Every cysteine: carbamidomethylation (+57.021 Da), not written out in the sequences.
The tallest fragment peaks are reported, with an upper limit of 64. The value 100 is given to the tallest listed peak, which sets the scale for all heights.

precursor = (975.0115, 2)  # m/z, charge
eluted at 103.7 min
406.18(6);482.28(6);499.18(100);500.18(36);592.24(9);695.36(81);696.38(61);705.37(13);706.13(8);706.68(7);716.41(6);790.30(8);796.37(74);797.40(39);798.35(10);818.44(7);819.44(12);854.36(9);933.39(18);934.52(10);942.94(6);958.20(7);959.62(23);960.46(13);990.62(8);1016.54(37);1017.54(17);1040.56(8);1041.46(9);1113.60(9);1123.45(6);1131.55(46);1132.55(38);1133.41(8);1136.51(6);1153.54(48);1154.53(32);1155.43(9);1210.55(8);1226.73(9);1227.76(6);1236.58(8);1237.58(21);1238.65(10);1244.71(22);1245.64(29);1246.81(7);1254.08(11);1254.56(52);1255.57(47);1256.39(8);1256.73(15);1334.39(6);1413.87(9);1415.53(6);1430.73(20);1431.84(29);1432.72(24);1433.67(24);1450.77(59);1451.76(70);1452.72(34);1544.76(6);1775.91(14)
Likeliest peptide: LEYIWLDGYTPVPNLR, 0.99
Mass error: -0.5 ppm; Explained intensity: 62%; Bonds covered: 9 of 15; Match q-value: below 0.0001; Measured neutral mass: 1948.008 Da; Residues the ladder does not order: L1-Y3, P11-V12, P13-R16
Fragment annotation:
406.18(6) b3;482.28(6) y4-NH3;499.18(100) y4;500.18(36) y4 13C;592.24(9) ?;695.36(81) y6;696.38(61) ?;705.37(13) b5;706.13(8) ?;706.68(7) ?;716.41(6) ?;790.30(8) ?;796.37(74) y7;797.40(39) y7 13C;798.35(10) ?;818.44(7) b6;819.44(12) ?;854.36(9) ?;933.39(18) b7;934.52(10) b7 13C;942.94(6) ?;958.20(7) ?;959.62(23) y8;960.46(13) y8 13C;990.62(8) ?;1016.54(37) y9;1017.54(17) y9 13C;1040.56(8) ?;1041.46(9) ?;1113.60(9) y10-H2O;1123.45(6) ?;1131.55(46) y10;1132.55(38) y10 13C;1133.41(8) ?;1136.51(6) b9-NH3;1153.54(48) b9;1154.53(32) b9 13C;1155.43(9) ?;1210.55(8) ?;1226.73(9) ?;1227.76(6) ?;1236.58(8) b10-H2O;1237.58(21) ?;1238.65(10) ?;1244.71(22) y11;1245.64(29) ?;1246.81(7) ?;1254.08(11) ?;1254.56(52) b10;1255.57(47) b10 13C;1256.39(8) ?;1256.73(15) ?;1334.39(6) ?;1413.87(9) ?;1415.53(6) ?;1430.73(20) y12;1431.84(29) ?;1432.72(24) ?;1433.67(24) ?;1450.77(59) b12;1451.76(70) ?;1452.72(34) ?;1544.76(6) ?;1775.91(14) ?

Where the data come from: The sample was prepared from Rhizobium cf. leguminosarum. Sample details: material: whole cell lysate; treatment: sulfoquinovose. Enzyme: trypsin. Acquisition: CID on LTQ Orbitrap Elite. MS2 resolution: low (0.5 m/z tolerance).